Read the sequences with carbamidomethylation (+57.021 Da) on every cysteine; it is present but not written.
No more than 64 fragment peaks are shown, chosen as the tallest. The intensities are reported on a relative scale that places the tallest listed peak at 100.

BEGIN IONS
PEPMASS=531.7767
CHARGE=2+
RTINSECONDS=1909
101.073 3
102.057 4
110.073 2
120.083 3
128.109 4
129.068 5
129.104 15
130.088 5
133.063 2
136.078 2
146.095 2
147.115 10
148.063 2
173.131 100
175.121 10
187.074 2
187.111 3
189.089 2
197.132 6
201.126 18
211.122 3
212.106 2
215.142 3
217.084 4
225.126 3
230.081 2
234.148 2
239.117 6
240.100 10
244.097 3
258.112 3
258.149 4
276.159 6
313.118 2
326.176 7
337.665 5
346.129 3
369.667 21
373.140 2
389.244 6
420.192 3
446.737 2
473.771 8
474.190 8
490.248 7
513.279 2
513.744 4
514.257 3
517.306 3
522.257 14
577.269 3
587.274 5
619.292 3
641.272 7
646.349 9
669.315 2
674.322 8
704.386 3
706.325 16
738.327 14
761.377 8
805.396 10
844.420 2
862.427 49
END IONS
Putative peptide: SITDEQIEK
Reliability: confident
Modifications: none
Formula: C44H75N11O19
Precursor neutral mass: 1061.539 Da
Order not fixed by the main ion series: S1-I2
Peak annotations:
* 101.07 = immonium Q
* 102.06 = immonium E
* 129.10 = y1-H2O
* 130.09 = y1-NH3
* 147.12 = y1
* 173.13 = a2
* 189.09 = int(TD-CO)
* 197.13 = int(IT-H2O)
* 201.13 = b2
* 215.14 = int(IT)
* 217.08 = int(TD)
* 240.10 = int(EQ-H2O)
* 258.11 = int(EQ)
* 258.15 = y2-H2O
* 276.16 = y2
* 346.13 = int(TDE)
* 373.14 = int(DEQ)
* 389.24 = y3
* 474.19 = int(TDEQ)
* 517.31 = y4
* 646.35 = y5
* 761.38 = y6
* 844.42 = y7-H2O
* 862.43 = y7

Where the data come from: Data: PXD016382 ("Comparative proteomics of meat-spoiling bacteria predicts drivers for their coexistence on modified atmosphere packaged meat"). The sample: material: bacterial cells; medium: meat simulation medium; time: exponential growth phase. The enzyme used for digestion was trypsin. Which instrument and fragmentation? Q Exactive HF-X and HCD.